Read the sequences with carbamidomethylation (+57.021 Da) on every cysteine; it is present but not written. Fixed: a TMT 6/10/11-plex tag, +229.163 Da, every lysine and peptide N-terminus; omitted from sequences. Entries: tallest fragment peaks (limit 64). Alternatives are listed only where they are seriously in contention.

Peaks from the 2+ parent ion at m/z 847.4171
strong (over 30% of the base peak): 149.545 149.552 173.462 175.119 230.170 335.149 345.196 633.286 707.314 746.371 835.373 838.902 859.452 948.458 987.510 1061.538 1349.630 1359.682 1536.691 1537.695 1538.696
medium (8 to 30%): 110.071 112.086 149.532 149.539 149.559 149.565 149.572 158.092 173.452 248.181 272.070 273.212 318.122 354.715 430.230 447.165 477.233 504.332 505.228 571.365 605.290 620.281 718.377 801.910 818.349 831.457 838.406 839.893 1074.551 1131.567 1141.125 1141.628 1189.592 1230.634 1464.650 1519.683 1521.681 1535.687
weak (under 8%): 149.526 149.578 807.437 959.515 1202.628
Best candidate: DCQILQSGVECR
Probability correct: 0.99
Other possibilities: none in contention
PTMs: only the fixed ones | Molecular formula: C65[13C]4H117N20[15N]O24S2 | Theoretical neutral mass: 1692.8126 Da | Precursor error: +4.1 ppm | Cleavages seen: 11 of 11 | From protein: Disintegrin and metalloproteinase domain-containing protein 32 (ADAM32, Q8TC27) | Precursor neutral mass: 1692.820 Da | Residues the ladder does not order: none
Matched peaks:
mz,ion
746.371,b4
335.149,y2
633.286,b3
1349.630,y11
859.452,b5
838.902,precursor-NH3++
345.196,b1
987.510,b6
230.170,intact tag
948.458,y8
1359.682,b10
175.119,y1
1061.538,y9
835.373,y7
707.314,y6
1230.634,b9
838.406,precursor-H2O++
318.122,y2-NH3
718.377,a4
1131.567,b8
505.228,b2
605.290,a3
1074.551,b7
1189.592,y10
477.233,a2
158.092,y1-NH3
620.281,y5
447.165,y3-NH3
112.086,imm. R-NH3
818.349,y7-NH3
831.457,a5
959.515,a6

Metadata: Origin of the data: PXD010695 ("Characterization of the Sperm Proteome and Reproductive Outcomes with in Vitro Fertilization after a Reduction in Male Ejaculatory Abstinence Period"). The sample derives from Homo sapiens. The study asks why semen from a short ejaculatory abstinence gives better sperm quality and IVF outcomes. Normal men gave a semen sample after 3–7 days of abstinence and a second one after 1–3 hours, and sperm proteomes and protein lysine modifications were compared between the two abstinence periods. The sample: material: sperm from semen; clinical group: normal. Protease used: trypsin. Acquisition: HCD on Orbitrap Fusion.